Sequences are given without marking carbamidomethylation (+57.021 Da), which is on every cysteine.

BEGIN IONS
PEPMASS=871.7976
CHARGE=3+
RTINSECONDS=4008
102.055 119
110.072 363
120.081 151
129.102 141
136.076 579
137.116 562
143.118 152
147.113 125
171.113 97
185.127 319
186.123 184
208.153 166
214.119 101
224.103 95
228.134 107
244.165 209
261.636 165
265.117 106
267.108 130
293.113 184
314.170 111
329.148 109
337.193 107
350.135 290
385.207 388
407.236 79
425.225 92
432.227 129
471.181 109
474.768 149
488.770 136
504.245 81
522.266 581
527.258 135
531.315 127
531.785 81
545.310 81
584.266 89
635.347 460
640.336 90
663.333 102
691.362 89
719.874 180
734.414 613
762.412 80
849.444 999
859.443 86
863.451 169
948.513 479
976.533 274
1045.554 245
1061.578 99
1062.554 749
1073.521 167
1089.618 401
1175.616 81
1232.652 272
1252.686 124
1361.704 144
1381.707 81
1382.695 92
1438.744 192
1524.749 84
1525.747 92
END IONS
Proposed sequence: AK(+8.01)ELFHELIYEGINVDVIHAER(+10.01) (0.99)
Modified residues: a heavy SILAC label on K2 and a heavy SILAC label on R22 | Elemental formula: C106[13C]12H183N25[15N]6O35 | Matched intensity: 73% | Bond coverage: 16 of 21 | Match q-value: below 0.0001 | Source protein: Probable ATP-dependent RNA helicase DDX52 (DDX52, Q9Y2R4) | Protein positions: 425-446 | Neutral mass: 2612.371 Da
Marked peaks:
- 102.055: immonium E
- 110.072: immonium H
- 120.081: immonium F
- 136.076: immonium Y
- 143.118: GI-CO internal
- 171.113: GI internal
- 185.127: y1
- 186.123: NV-CO internal
- 208.153: b2
- 214.119: NV internal
- 228.134: IN internal
- 261.636: y4^2
- 265.117: YE-CO internal
- 267.108: HE internal
- 293.113: YE internal
- 314.170: y2
- 329.148: NVD internal
- 337.193: b3
- 350.135: YEG internal
- 385.207: y3
- 425.225: y7^2
- 432.227: b7^2
- 488.770: b8^2
- 522.266: y4
- 527.258: ELFH internal
- 531.785: y9^2
- 545.310: b9^2
- 635.347: y5
- 691.362: b11^2
- 719.874: b12^2
- 849.444: y7
- 863.451: b7
- 948.513: y8
- 976.533: b8
- 1062.554: y9
- 1089.618: b9
- 1232.652: y11
- 1252.686: b10
- 1361.704: y12
- 1438.744: b12

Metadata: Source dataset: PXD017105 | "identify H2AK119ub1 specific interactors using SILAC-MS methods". Organism of origin: Homo sapiens. The study seeks nuclear proteins that bind specifically to nucleosomes carrying H2A lysine 119 monoubiquitination. Immobilised unmodified H2A or H2AK119ub1 mononucleosomes were incubated with SILAC light or heavy 293T nuclear extracts, and the pull-downs were combined and analysed in forward and label-swapped reverse experiments, each in duplicate. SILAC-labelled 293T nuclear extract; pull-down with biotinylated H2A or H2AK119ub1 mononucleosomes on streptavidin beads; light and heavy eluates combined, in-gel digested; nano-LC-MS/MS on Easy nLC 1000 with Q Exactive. Enzyme: trypsin. Acquisition: HCD on Q Exactive.